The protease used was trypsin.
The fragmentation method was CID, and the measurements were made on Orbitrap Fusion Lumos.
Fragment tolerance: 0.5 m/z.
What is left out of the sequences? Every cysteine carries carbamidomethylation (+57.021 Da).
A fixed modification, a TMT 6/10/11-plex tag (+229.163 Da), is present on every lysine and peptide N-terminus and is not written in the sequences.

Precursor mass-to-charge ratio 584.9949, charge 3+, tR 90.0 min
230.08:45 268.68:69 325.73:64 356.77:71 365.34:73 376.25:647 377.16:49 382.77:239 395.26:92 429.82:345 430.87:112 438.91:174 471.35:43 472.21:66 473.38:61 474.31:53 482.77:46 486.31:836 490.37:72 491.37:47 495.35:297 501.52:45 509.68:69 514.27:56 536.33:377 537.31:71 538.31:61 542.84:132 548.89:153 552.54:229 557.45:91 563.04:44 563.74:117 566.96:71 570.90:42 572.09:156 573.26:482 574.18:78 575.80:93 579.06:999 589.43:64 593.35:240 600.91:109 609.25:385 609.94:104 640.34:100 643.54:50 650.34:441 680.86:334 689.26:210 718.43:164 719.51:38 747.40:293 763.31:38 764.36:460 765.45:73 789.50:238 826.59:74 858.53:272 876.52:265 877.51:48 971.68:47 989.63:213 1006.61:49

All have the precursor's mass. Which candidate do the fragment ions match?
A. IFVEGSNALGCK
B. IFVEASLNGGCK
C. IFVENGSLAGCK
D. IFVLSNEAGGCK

The peptide is IFVEASLNGGCK (B). b and y ions matched in the spectrum: 7 for A, 16 for B, 7 for C and 10 for D.

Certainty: firm
Identified fragments: y1 at 376.25 | y2 at 536.33 | y2(2+) at 268.68 | y3 at 593.35 | y4 at 650.34 | y4(2+) at 325.73 | y5 at 764.36 | y5(2+) at 382.77 | y7(2+) at 482.77 | b2 at 490.37 | b3 at 589.43 | b4 at 718.43 | b5 at 789.50 | b5(2+) at 395.26 | b6 at 876.52 | b6(2+) at 438.91 | b7 at 989.63 | b7(2+) at 495.35 | b8(2+) at 552.54 | b10(2+) at 609.25 | b11(2+) at 689.26 | y5-NH3 at 747.40 | b6-H2O at 858.53 | b6-H2O(2+) at 429.82 | b7-H2O at 971.68 | b7-H2O(2+) at 486.31 | b9-H2O(2+) at 572.09 | parent-H2O(3+) at 579.06 | y1 iso1 at 377.16 | y2 iso1 at 537.31 | b4 iso1 at 719.51 | y5 iso1 at 765.45